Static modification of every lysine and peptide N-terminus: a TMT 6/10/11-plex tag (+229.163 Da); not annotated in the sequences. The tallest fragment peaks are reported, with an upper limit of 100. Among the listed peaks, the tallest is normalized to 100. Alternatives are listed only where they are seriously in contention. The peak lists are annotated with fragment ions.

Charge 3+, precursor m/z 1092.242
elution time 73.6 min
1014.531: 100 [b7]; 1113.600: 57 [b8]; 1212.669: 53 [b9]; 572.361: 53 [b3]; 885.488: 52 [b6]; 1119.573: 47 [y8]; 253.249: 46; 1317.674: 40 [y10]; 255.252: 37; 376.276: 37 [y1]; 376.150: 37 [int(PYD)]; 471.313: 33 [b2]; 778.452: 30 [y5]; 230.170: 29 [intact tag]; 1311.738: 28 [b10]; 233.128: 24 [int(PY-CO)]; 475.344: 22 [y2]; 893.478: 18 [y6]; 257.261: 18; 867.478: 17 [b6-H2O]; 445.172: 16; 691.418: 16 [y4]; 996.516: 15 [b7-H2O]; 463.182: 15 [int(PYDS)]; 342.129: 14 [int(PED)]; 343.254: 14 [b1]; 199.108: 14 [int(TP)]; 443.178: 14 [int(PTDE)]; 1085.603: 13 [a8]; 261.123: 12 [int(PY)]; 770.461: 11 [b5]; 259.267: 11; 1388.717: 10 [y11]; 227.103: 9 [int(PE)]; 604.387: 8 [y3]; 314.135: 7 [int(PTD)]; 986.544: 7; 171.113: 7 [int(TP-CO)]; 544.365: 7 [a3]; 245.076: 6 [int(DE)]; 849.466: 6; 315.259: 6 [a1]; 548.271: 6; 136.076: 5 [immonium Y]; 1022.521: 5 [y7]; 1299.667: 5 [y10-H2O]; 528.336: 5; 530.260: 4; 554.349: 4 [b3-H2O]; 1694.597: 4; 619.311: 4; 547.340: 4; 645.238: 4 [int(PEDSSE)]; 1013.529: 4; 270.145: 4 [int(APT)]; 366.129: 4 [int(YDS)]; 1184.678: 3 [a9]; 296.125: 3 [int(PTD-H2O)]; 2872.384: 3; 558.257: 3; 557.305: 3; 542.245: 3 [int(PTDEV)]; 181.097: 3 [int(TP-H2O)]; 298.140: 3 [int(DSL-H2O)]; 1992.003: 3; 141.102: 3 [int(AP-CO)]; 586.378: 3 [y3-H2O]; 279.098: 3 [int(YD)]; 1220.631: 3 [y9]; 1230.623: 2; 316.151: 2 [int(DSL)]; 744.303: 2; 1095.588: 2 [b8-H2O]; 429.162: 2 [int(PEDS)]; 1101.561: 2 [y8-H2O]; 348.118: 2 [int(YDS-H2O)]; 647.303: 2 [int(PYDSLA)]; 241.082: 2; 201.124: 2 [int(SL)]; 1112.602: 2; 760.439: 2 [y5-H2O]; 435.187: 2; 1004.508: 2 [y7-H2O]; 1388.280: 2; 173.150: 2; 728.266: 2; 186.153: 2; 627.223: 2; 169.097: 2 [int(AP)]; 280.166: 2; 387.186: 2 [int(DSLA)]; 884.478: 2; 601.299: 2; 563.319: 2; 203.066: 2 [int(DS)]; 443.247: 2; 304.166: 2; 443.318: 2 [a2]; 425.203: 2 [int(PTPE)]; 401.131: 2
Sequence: IQTPTDEVVVPYDSLAPTPEDSSEVK
Confidence in the match: 99%
Runners-up: none
Formula: C139[13C]8H234N30[15N]2O51
Theoretical neutral mass: 3273.6910 Da
Explained intensity: 81%
Backbone bonds with an ion: 20 of 25
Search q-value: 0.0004
Protein match: UTP--glucose-1-phosphate uridylyltransferase (KIW84_054109, A0A9D5AHV9)
Protein's organism: Pisum sativum

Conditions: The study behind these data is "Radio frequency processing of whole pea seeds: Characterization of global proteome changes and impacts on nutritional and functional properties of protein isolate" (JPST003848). Sample: Lathyrus oleraceus subsp. oleraceus. Sample details: material: seed protein isolate. Digest: trypsin. Instrument: Q Exactive.